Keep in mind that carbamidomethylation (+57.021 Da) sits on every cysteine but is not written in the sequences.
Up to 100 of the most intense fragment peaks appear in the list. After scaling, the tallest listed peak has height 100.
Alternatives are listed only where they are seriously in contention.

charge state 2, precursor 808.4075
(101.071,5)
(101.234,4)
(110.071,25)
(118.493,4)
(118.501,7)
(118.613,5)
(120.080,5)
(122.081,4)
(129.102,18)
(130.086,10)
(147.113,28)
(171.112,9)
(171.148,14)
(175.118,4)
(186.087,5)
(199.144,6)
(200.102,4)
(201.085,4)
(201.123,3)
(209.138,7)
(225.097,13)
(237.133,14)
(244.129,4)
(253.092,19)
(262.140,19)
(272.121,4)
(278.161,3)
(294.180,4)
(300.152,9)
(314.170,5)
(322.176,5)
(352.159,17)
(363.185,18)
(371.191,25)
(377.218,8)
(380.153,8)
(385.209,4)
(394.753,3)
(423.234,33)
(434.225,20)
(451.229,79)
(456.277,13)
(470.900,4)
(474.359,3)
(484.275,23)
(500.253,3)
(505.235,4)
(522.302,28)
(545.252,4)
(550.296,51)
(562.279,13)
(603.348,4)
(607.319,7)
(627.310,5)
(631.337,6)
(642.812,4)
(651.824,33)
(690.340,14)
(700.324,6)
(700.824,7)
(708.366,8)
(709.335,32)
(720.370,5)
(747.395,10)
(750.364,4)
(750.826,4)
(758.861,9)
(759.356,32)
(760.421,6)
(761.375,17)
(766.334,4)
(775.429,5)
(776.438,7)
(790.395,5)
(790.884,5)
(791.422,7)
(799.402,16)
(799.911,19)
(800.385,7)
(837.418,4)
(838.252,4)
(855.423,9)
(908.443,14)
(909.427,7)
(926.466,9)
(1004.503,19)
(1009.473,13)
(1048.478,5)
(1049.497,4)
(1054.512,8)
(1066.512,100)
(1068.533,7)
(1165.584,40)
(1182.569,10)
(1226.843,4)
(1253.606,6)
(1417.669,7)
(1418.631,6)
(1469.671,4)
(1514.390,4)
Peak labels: y1 = 147.113; y2 = 262.140; y3 = 363.185; y4 = 434.225; y5 = 562.279; y6 = 690.340; y7 = 761.375; y8 = 908.443; y10 = 1066.512; y11 = 1165.584; y12++ = 651.824; y13 = 1417.669; y13++ = 709.335; y14++ = 758.861; b2 = 199.144; b3 = 314.170; b4 = 451.229; b5 = 550.296; b6 = 607.319; b7 = 708.366; b8 = 855.423; b9 = 926.466; b10 = 1054.512; b11 = 1182.569; b12 = 1253.606; b12++ = 627.310; y1-H2O = 129.102; y1-NH3 = 130.086; y2-H2O = 244.129; y5-NH3 = 545.252; y10-NH3 = 1049.497; y12-H2O++ = 642.812; y13-H2O++ = 700.324; y13-NH3++ = 700.824; y14-NH3++ = 750.364; b8-H2O = 837.418; a2 = 171.148; a4 = 423.234; a5 = 522.302; p-H2O++ = 799.402; AQ internal = 200.102; HV-CO internal = 209.138; DH-CO internal = 225.097; HV internal = 237.133; DH internal = 253.092; VDH internal = 352.159; imm Q = 101.071; imm H = 110.071; imm F = 120.080
First choice: VVDHVGTFAQQATDK 99%
Formula: C70H110N20O24 | Calculated monoisotopic mass: 1614.8002 Da | Precursor error: +0.2 ppm | Share of listed intensity explained: 69% | Taxon: Marchantia polymorpha

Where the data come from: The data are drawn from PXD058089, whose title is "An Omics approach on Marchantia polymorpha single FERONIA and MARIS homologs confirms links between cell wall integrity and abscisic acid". The material is from Marchantia polymorpha. Digest: trypsin. Fragmentation was carried out by HCD, with Q Exactive Plus as the instrument.